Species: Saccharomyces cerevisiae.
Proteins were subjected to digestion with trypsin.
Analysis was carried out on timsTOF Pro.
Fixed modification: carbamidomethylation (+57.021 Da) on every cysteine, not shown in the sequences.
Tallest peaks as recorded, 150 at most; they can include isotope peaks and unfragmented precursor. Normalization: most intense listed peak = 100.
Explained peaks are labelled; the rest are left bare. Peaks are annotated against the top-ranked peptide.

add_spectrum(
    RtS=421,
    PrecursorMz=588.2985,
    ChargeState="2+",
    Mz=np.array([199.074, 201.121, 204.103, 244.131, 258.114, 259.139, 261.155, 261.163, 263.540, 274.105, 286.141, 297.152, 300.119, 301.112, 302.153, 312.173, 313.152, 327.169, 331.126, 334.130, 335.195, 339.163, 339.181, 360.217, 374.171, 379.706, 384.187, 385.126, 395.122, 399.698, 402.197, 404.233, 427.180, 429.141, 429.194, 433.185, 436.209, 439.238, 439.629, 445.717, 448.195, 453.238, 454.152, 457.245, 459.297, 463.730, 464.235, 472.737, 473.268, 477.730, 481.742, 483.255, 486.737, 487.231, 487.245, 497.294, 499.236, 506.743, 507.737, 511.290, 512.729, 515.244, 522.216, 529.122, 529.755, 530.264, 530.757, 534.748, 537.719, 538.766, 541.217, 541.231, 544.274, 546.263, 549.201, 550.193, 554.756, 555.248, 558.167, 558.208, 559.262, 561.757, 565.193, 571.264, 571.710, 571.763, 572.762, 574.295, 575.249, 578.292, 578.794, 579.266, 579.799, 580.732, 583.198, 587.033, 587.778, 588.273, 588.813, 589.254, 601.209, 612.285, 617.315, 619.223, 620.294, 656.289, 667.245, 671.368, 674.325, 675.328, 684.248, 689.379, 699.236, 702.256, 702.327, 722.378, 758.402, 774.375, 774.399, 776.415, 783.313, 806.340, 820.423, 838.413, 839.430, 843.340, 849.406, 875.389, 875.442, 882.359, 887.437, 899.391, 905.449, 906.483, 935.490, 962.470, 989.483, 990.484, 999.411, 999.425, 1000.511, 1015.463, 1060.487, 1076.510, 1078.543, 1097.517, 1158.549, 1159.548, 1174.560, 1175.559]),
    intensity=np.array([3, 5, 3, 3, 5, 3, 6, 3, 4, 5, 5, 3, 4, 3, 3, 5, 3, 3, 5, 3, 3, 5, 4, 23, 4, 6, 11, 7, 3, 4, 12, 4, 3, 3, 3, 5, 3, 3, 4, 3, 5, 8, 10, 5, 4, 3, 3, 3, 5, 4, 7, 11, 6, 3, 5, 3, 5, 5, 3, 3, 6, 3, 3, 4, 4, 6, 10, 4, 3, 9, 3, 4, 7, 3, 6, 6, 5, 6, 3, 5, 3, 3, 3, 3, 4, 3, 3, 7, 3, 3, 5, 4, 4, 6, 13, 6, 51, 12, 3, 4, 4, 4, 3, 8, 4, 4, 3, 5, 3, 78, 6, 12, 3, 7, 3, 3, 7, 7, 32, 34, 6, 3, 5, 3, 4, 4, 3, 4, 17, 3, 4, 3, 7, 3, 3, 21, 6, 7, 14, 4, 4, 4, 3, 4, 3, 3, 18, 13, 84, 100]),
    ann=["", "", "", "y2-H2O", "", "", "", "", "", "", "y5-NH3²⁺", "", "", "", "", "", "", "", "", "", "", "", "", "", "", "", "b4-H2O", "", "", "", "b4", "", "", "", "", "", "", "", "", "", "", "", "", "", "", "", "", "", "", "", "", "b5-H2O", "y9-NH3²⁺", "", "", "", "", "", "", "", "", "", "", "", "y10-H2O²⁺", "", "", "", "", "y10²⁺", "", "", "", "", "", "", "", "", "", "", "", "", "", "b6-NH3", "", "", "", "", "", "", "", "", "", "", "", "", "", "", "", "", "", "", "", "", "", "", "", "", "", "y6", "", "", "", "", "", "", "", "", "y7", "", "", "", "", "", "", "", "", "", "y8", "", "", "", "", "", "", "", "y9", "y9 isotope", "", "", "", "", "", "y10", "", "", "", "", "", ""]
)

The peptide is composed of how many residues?
Peptide length = 11 residues.

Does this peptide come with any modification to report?
None.

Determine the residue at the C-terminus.
Lysine, written K.

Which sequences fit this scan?
VSNTVSPTQDK
Conf.: firm, 99%
Also possible: n/a

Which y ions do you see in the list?
y6, y7, y8, y9 and y10.

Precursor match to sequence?
Theoretical m/z 588.2988; mass error -0.5 ppm.

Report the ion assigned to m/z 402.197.
For m/z 402.197, the assignment is b4: the first 4 residues (VSNT), charge 1+.